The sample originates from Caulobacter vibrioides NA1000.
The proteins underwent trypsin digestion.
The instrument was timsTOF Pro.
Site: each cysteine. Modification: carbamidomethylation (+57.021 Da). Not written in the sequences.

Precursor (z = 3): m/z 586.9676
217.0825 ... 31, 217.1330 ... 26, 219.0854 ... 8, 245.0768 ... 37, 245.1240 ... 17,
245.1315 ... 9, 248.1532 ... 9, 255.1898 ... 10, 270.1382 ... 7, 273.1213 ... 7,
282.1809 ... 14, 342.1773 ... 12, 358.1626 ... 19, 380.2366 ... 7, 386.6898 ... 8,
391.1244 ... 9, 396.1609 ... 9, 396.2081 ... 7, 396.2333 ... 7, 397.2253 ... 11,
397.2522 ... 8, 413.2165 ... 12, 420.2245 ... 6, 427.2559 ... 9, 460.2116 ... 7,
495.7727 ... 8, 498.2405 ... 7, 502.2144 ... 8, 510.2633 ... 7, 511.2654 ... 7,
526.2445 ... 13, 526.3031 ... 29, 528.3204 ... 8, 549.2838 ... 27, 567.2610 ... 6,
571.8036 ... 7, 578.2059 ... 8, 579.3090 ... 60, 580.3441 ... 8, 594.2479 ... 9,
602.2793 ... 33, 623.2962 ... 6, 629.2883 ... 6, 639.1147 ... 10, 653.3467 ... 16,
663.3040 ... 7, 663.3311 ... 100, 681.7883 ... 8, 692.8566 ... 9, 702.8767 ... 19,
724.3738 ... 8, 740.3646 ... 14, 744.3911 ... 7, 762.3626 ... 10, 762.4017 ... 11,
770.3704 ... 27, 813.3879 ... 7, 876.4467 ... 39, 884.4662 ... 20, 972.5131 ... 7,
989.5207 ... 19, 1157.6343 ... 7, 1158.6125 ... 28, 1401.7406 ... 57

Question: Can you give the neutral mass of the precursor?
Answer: That works out to 1757.881 Da: (m/z − 1.00728) × 3.

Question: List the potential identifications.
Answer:
#1 DELPFPAINVNDSVTK	firm

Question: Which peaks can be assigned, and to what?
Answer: y6 663.3311 | y11(2+) 579.3090 | y13 1401.7406 | y8 876.4467 | b2 245.0768 | b5 602.2793 | a2 217.0825 | internal PFPAI 526.3031 | b7 770.3704 | y5 549.2838 | y9 989.5207 | b3 358.1626 | internal PAI 282.1809 | internal PFPA 413.2165 | y7 762.4017 | y13-NH3(2+) 692.8566 | y7-H2O 744.3911 | y9-NH3 972.5131 | y11 1157.6343

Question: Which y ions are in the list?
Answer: y5, y6, y7, y8, y9, y11 and y13.

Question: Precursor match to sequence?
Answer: The calculated m/z equals 586.9685; accordingly, the error equals -1.5 ppm.

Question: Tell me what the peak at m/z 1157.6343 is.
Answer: m/z 1157.6343 is y11: the last 11 residues (PAINVNDSVTK), charge 1+.

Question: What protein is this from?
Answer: Adenosylhomocysteinase (ahcY, Q9ABH0), residues 204 to 219.